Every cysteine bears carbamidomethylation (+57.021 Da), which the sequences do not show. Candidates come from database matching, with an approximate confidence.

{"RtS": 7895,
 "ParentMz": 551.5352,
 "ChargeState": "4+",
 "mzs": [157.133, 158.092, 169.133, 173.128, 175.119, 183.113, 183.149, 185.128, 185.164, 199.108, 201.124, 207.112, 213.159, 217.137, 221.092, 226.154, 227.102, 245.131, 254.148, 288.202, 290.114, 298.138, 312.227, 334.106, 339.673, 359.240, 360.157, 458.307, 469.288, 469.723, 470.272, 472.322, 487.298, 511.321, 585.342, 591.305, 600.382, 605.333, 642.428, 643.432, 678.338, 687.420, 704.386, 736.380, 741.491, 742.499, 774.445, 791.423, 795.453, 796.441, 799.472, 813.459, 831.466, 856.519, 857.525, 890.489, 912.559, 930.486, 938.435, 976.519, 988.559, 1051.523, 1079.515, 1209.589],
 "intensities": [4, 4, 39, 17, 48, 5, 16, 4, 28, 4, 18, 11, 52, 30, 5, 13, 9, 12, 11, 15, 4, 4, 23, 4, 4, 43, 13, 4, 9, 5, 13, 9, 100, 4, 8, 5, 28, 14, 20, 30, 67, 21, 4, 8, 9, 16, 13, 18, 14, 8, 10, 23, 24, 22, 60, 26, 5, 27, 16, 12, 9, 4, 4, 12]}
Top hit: [+26.0157]-KHEALMSDLSAYGSSIQALR (confidence 0.70)
Assigned peaks:
- y4, 487.298
- y1, 175.119
- y3, 359.240
- y5, 600.382
- y8, 831.466
- y8-H2O, 813.459
- y6, 687.420
- b8, 938.435
- y2, 288.202
- b5, 605.333
- y7, 774.445
- y4-NH3, 470.272
- y9-H2O, 976.519
- b11, 1209.589
- y4-H2O, 469.288
- b6, 736.380
- b8(2+), 469.723
- MSD internal, 334.106
- y1-NH3, 158.092
- b9, 1051.523

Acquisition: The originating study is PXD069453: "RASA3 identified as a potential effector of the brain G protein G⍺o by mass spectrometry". The sample was sourced from Mus musculus. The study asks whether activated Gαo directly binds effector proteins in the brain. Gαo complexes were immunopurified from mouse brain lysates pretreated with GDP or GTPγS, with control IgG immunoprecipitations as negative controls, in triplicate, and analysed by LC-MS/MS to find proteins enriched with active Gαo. The sample: material: whole brain lysate immunoprecipitate; treatment: control IgG IP; extract: gel plug in-gel tryptic digest. Digestion: trypsin. Acquired on Q Exactive Plus.